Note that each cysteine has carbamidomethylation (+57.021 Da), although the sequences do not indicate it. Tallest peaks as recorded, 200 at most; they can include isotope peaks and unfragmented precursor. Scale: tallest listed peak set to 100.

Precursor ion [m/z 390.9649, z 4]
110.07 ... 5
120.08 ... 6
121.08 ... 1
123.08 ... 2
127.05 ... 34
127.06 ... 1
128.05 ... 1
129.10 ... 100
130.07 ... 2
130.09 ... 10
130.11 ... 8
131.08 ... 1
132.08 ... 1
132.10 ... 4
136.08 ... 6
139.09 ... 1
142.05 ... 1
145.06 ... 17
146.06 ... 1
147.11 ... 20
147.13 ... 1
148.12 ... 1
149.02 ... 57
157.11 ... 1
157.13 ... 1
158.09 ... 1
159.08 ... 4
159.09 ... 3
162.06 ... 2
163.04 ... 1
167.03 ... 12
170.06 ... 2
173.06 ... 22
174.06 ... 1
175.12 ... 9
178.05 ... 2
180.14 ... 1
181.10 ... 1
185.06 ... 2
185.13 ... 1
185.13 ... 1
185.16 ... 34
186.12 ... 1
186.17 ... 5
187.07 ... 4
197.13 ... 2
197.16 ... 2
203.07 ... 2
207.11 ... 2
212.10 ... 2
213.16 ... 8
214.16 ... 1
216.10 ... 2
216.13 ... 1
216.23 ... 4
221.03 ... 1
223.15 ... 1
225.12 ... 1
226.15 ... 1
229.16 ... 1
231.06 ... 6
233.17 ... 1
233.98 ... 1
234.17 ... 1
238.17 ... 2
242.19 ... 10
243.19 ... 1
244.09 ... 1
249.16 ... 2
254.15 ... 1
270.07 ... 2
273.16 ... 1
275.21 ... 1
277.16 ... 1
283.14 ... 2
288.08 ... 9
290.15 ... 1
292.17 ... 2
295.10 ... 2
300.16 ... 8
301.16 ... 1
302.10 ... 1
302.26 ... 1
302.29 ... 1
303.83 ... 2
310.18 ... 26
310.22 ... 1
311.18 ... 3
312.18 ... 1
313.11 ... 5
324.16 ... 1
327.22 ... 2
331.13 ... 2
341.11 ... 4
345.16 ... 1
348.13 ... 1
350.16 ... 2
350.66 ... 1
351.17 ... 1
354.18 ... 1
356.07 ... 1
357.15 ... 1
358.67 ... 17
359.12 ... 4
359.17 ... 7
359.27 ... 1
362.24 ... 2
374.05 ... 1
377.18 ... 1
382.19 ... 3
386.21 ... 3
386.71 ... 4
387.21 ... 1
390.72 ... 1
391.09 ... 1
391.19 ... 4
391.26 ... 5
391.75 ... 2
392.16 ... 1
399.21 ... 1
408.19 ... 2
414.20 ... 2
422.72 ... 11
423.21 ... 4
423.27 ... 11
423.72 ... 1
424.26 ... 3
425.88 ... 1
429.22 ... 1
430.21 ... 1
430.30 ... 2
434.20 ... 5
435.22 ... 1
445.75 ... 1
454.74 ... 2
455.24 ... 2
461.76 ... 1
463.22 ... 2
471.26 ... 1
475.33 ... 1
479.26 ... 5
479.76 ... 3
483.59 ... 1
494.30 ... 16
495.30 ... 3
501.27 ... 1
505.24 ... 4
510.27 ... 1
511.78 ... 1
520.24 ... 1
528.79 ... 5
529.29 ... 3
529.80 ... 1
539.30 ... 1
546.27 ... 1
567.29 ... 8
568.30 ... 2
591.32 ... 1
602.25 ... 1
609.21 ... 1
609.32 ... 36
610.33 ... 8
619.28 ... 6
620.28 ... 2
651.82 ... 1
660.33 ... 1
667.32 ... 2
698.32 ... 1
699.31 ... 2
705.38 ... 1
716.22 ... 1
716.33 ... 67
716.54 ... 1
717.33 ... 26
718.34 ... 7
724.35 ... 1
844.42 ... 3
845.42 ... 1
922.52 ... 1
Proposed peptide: LKWDQGKDDLSKK [probable]
Mods: none
Share of listed intensity explained: 20%
Organism: Ectocarpus siliculosus
Precursor neutral mass: 1559.830 Da
Order not fixed by the main ion series: L1-K2, D4-Q5, G6-K7
Identified fragments:
y1-18 129.10
y1 147.11
b2 242.19
y1-17 130.09
y10(2+) 567.29
y1-18 13C 130.11
precursor-17(4+) 386.71
immonium W 159.09
y3 362.24
y4(2+) 238.17
y9-17(2+) 501.27
y6 705.38
b2 13C 243.19
y11(2+) 660.33
y8(2+) 445.75
y1 13C 148.12
y2 275.21
y11-17(2+) 651.82
y4 475.33
y4-18(2+) 229.16
Looks chimeric with: IVLKPNAGSDR, 3+, precursor 390.56. Ions: y1 175.12, b2 213.16, y2 290.15, y3 377.18, y4 434.20, y5 505.24, y6 619.28, y7 716.33, y8 844.42

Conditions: organism=Ectocarpus siliculosus. Sample conditions: strain: Ec32; material: histones from isolated nuclei; extract: acid-extracted histones, SDS-PAGE gel band, protease digest. The enzyme used for digestion was trypsin. Instrument and fragmentation method: Q Exactive HF-X, HCD.